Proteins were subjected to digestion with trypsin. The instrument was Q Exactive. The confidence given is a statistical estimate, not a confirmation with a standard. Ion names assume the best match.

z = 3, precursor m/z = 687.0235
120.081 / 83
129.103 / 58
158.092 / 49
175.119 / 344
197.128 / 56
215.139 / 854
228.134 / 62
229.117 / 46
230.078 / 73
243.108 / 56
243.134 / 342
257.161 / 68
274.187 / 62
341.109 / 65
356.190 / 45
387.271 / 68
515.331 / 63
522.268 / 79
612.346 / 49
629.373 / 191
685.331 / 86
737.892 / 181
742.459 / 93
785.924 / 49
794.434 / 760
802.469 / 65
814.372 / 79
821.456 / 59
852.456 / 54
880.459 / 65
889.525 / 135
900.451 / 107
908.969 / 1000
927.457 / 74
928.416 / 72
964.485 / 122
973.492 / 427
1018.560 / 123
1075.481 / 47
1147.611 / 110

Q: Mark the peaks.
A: y16^2 at 908.969; a2 at 215.139; y13^2 at 794.434; y17^2 at 973.492; y1 at 175.119; b2 at 243.134; y5 at 629.373; y12^2 at 737.892; y7 at 889.525; y8 at 1018.560; y17-H2O^2 at 964.485; y9 at 1147.611; y16-NH3^2 at 900.451; y6 at 742.459; immonium F at 120.081; int GGD at 230.078; y2-NH3 at 257.161; y3 at 387.271; y15^2 at 880.459; y4 at 515.331; y2 at 274.187; int IN at 228.134; int NQ at 243.108; y13-NH3^2 at 785.924; y5-NH3 at 612.346; y1-NH3 at 158.092; int DL at 229.117; int INQ at 356.190

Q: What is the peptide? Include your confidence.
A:
- IEGGDLGNREEFINQLVR, 99%

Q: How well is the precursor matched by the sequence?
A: theoretical_mz=687.0237; error=-0.4 ppm.